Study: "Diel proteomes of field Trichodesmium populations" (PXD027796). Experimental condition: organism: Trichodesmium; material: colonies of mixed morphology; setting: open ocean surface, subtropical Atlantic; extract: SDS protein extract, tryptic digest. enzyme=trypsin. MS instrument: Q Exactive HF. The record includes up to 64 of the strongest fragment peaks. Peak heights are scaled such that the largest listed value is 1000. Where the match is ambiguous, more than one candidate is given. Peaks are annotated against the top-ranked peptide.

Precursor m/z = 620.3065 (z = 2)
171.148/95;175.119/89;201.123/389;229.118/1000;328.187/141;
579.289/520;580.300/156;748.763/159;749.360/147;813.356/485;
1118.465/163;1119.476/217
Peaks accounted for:
- 175.119: y1 +R
- 579.289: y5
- 813.356: y7 +SM(ox)
- 229.118: b2 +VE
- 328.187: b3 +V
- 749.360: y7-64
- 201.123: a2
Plausible peptides: {"VEVVSM(ox)PGSYR": 0.99}
Modifications: oxidation on M6
Precursor error: +1.6 ppm
Share of listed intensity explained: 78%
Bond coverage: 5 of 10
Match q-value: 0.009
Precursor neutral mass: 1238.598 Da
Order taken from the database: V1-E2, S5-M6, P7-Y10